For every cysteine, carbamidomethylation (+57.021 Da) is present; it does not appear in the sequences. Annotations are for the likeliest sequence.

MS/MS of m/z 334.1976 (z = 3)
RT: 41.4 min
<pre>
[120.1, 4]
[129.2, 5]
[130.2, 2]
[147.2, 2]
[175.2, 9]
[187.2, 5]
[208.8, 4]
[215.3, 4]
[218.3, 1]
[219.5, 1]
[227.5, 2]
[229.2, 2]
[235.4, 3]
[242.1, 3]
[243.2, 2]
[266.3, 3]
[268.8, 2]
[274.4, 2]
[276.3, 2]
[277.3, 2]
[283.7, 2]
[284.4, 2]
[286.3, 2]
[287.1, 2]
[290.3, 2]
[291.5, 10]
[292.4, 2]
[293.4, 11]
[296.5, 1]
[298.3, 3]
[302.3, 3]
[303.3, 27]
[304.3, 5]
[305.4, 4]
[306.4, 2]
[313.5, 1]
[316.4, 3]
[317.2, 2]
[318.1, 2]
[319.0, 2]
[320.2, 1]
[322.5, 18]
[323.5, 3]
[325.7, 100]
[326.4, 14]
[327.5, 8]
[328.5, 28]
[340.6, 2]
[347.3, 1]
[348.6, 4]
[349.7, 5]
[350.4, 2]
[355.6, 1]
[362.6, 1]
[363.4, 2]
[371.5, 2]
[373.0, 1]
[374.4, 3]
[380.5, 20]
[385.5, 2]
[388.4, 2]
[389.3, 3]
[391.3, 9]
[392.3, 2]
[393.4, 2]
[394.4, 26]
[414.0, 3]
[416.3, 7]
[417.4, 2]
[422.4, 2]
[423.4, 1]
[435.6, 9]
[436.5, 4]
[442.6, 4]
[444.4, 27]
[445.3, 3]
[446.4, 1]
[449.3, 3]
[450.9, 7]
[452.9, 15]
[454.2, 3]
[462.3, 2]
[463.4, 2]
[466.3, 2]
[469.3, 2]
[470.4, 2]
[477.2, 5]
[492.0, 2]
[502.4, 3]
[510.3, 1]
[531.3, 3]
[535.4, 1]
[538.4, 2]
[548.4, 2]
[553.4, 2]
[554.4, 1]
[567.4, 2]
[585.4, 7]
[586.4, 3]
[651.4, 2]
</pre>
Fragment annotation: 175.2 -> y(1); 293.4 -> b(5)++; 303.3 -> y(2); 328.5 -> prec-H2O+++; 380.5 -> y(6)++; 416.3 -> y(3); 417.4 -> y(3) isotope; 444.4 -> y(7)++; 470.4 -> b(4); 531.3 -> y(4); 585.4 -> b(5); 586.4 -> b(5) isotope
Possible peptides:
1. LKVEDLQR (prob. 99%)
PTMs: none
Elemental formula: C43H77N13O14
Precursor error: -0.3 ppm
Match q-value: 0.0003
Source protein: Homer-like protein 2 (CGI_10017198, K1QNX7)
Residues: 377-384
Species: Magallana gigas
Measured neutral mass: 999.571 Da
Residues whose order the peaks leave open: V3-E4

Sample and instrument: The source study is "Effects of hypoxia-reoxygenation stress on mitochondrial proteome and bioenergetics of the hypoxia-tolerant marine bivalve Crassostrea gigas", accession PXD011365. Organism: Magallana gigas. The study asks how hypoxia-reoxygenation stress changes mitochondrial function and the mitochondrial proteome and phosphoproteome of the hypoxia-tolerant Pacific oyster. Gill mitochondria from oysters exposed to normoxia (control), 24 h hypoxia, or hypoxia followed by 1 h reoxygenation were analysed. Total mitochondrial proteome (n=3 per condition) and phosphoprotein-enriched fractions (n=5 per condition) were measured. Enzyme: trypsin. Precursors were fragmented using CID. Fragments were measured at unit resolution, so match them within 0.5 m/z.